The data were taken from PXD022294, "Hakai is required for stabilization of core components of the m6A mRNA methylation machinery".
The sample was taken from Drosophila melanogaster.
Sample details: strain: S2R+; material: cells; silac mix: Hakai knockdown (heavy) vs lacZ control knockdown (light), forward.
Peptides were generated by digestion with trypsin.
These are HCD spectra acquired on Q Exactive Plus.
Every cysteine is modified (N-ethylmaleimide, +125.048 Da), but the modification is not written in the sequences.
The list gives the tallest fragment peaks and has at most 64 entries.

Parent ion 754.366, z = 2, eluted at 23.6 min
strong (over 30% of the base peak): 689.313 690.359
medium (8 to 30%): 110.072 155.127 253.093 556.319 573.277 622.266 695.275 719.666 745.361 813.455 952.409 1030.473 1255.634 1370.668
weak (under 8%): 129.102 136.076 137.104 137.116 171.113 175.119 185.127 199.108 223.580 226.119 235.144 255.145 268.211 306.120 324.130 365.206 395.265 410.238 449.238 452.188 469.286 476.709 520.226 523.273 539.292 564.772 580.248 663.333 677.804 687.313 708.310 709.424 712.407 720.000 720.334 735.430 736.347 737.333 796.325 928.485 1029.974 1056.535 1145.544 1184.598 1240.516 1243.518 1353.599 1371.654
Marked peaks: 155.13: y1, 268.21: y2, 469.29: y4, 556.32: y5, 712.41: y7, 813.46: y8, 928.49: y9, 1056.54: y10, 1184.60: y11, 1255.63: y12, 1370.67: y13, 253.09: b2, 324.13: b3, 452.19: b4, 580.25: b5, 695.28: b6, 796.33: b7, 952.41: b9, 476.71: b9(2+), 520.23: b10(2+), 1240.52: b12, 1353.60: b13, 137.12: y1-H2O, 539.29: y5-NH3, 306.12: b3-H2O, 745.36: parent-H2O(2+), 110.07: imm(H)
Interpretation: HDAQQDTGVSSNLK(+8.01)
Match confidence: near certain
PTMs: a heavy SILAC label on K14; Formula: C54[13C]6H98N18[15N]2O25; Monoisotopic mass: 1506.7154 Da; Intensity explained: 42%; Backbone bonds with an ion: 11 of 13; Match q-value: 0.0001; Protein: dolichyl-diphosphooligosaccharide--protein glycotransferase (Stt3B, Q7KN63); Position in protein: 497-510; Organism: Drosophila melanogaster; Order not shown by the fragments: G8-V9, S11-N12